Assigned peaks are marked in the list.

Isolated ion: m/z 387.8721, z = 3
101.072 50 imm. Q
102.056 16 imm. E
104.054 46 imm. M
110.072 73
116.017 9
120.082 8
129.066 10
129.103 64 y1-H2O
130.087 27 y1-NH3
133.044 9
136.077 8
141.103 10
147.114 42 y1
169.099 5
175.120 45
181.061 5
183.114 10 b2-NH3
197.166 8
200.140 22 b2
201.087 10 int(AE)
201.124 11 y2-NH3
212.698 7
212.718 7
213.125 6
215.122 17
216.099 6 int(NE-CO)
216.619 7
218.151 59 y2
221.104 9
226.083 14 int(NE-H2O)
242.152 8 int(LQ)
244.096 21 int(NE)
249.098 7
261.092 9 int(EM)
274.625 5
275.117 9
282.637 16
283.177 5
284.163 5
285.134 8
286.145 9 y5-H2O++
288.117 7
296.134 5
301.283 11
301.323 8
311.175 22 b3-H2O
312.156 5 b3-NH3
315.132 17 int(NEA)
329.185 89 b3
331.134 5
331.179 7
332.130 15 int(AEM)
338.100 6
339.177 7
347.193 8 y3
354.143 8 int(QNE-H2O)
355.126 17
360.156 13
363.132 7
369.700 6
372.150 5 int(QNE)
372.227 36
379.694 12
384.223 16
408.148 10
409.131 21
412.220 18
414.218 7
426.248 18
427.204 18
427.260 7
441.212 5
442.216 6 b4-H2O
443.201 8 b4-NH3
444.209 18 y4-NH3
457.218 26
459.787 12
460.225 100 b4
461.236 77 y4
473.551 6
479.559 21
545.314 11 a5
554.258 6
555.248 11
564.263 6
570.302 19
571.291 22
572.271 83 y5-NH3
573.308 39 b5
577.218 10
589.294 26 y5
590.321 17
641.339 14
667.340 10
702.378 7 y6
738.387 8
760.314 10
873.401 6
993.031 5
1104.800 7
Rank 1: KAEMLQNEAK, probability 99%
Modifications: none | Chemical formula: C48H84N14O17S | Theoretical neutral mass: 1160.5860 Da | Intensity explained: 55% | Bond coverage: 8 of 9 | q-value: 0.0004 | From protein: Laminin subunit beta-1 (LAMB1, P07942) | Location: 1718-1727 | Organism: Homo sapiens | Measured neutral mass: 1160.594 Da

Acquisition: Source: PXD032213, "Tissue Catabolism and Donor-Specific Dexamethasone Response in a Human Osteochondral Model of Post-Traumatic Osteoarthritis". The sample is from Homo sapiens. Sample conditions: material: explant culture medium; clinical group: normal (Collins grade 0-1); treatment: mechanical injury + TNF-alpha/IL-6/sIL-6R; dose: 60% strain impact; 25 ng/mL TNF-alpha + 50 ng/mL IL-6 + 250 ng/mL sIL-6R; time: pooled medium days 3-21; medium: low-glucose phenol red-free DMEM. Enzyme: trypsin. MS/MS on Q Exactive HF-X, fragmentation by HCD.